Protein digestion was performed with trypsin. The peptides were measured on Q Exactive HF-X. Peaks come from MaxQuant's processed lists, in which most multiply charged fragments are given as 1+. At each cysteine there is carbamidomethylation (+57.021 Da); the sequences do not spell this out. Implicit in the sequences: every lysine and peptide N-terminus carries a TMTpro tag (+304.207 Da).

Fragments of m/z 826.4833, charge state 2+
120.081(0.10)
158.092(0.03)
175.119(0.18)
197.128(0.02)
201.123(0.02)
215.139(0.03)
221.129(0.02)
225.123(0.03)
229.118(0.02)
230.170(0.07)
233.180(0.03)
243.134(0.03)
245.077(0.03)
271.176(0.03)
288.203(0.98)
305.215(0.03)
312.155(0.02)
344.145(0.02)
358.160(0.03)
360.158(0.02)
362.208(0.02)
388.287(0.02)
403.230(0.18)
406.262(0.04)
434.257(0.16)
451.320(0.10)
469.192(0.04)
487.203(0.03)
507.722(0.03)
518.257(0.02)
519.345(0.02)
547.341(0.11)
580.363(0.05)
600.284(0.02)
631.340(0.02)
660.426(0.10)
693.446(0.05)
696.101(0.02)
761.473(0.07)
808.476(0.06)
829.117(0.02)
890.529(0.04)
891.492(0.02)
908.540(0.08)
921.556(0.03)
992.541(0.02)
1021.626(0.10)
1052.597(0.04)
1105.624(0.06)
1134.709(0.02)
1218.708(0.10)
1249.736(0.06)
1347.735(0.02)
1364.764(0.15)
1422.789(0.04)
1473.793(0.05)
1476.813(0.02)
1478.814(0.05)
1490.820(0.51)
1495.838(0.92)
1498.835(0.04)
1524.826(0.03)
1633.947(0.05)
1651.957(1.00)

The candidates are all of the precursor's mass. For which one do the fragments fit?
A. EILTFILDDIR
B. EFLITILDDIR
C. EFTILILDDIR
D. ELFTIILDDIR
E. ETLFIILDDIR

A
Matched ions (b and y): 18 for A, 12 for B, 12 for C, 14 for D and 12 for E.

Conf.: almost certain, 99%
Fragment assignments: {"175.119": "y1", "288.203": "y2", "403.230": "y3", "518.257": "y4", "631.340": "y5", "891.492": "y7", "992.541": "y8", "1105.624": "y9", "1218.708": "y10", "434.257": "b1", "547.341": "b2", "660.426": "b3", "761.473": "b4", "908.540": "b5", "1021.626": "b6", "1134.709": "b7", "1249.736": "b8", "1364.764": "b9", "158.092": "y1-NH3", "271.176": "y2-NH3", "890.529": "b5-H2O", "406.262": "a1", "519.345": "a2", "1651.957": "parent", "197.128": "LT-H2O internal", "201.123": "LD-CO internal", "215.139": "LT internal", "229.118": "LD internal", "344.145": "LDD internal", "362.208": "LTF internal", "120.081": "immonium F", "305.215": "tag ion"}